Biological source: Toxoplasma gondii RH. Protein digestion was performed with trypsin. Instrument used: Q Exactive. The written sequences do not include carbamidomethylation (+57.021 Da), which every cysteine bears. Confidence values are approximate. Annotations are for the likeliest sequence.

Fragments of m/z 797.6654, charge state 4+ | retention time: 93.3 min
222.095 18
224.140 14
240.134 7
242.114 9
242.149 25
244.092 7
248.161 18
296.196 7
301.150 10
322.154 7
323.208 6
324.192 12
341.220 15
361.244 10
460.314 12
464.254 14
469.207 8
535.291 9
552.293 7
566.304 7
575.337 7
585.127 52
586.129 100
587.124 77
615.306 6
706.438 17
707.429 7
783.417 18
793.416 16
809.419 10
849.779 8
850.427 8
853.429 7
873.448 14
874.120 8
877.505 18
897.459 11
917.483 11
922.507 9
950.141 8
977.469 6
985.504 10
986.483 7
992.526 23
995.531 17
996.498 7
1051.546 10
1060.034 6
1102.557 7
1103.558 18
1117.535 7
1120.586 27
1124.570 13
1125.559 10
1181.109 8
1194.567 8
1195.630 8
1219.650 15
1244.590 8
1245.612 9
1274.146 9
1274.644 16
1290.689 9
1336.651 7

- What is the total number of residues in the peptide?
  Number of residues: 31.

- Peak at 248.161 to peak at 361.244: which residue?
  They sit 113.083 apart, and that matches leucine or isoleucine (L/I) (residue mass 113.084).

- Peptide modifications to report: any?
  The answer is no.

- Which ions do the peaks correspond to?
  248.16  y2 +TK
361.24  y3 +L
460.31  y4 +V
575.34  y5 +D
877.51  y8 +SSK
992.53  y9 +D
1120.59  y10 +Q
1219.65  y11 +V
1290.69  y12 +A
853.43  y16^2
917.48  y17^2 +K
995.53  y19^2 +GV
1060.03  y20^2 +E
1124.57  y21^2 +E
1181.11  y22^2 +I
1274.15  y24^2 +GE
849.78  y24^3
873.45  y25^3 +A
242.15  b2 +QL
341.22  b3 +V
1102.56  y10-18
1103.56  y10-17
552.29  y10-17^2
224.14  b2-18
323.21  b3-18
324.19  b3-17
809.42  b9-18
922.51  b10-18
1051.55  b11-18
793.42  p-17^4
244.09  int QD
301.15  int TQA
1274.64  y24^2 isotope

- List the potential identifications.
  {"QLVGTAAGEIEEGVKADTQAVQDSSKDVLTK": "99%"}

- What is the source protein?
  Cyst matrix protein (BN1205_017540, B9Q5Z1), residues 378 to 408.